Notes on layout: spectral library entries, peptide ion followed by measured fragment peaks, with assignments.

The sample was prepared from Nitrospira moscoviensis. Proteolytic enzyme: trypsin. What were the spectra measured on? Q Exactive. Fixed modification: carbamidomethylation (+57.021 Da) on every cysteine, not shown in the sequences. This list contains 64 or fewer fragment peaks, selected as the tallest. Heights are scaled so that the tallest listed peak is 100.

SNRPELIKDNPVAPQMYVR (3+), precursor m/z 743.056
153.581	16	?
167.603	11	?
169.133	22	int(PV-CO)
175.117	40	y1
188.276	11	?
197.128	13	int(PV)
239.094	15	?
249.089	15	?
269.891	11	?
272.170	27	?
277.084	22	?
299.061	51	?
301.024	18	?
301.058	18	?
305.356	11	?
334.104	35	?
357.663	13	?
358.183	15	b3
359.025	23	?
361.024	22	?
400.265	19	?
405.181	26	?
416.035	15	?
518.286	15	b9-H2O^2
527.289	26	b9^2
584.312	15	b10^2
676.380	31	?
697.360	21	b6
782.439	16	?
789.460	28	?
793.398	95	y6
810.443	49	b7
827.474	13	?
836.193	14	?
861.188	15	?
864.438	75	y7
890.511	32	?
963.502	21	y8
1035.557	16	b9-H2O
1053.566	100	b9
1060.559	21	y9
1061.569	23	y18-H2O^2
1062.927	13	?
1074.539	14	?
1209.648	38	?
1881.430	16	?
Certainty: confident

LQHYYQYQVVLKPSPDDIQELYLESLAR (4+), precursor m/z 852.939
240.096	7	int(QE-H2O)
241.081	15	?
242.149	9	b2
242.185	7	int(LK)
246.155	20	y2
249.158	14	int(LY-CO)
258.108	28	int(QE)
277.154	11	int(LY)
292.128	16	int(YQ)
301.127	8	int(HY)
312.153	9	?
328.112	22	int(PDD)
359.239	12	y3
371.189	7	int(IQE)
379.207	21	b3
397.172	6	int(PSPD)
441.199	6	int(PDDI)
446.270	61	y4
498.732	7	b7^2
507.243	9	?
512.196	31	int(PSPDD)
542.271	18	b4
557.301	8	y5-H2O
562.761	24	b8^2
569.256	8	int(PDDIQ)
575.313	82	y5
602.321	11	y10-H2O^2
612.296	20	b9^2
625.286	11	?
640.288	19	?
688.396	100	y6
705.333	19	b5
753.372	42	?
833.390	30	b6
866.463	7	?
881.429	10	?
882.396	9	?
883.376	9	?
917.446	11	?
948.519	10	?
951.515	7	?
964.543	54	y8
966.539	8	?
994.505	12	?
996.445	22	b7
1002.493	7	?
1010.474	11	?
1038.010	57	b17^2
1081.530	8	?
1093.580	69	y9
1095.044	22	?
1123.555	9	?
1124.516	30	b8
1165.589	12	?
1204.624	7	y10-NH3
1205.599	6	?
1221.644	17	y10
1222.638	18	y10 M+1
1223.594	44	b9
1278.660	7	?
1322.650	35	b10
1435.729	22	b11
1488.799	8	?
1563.820	9	b12
Certainty: confident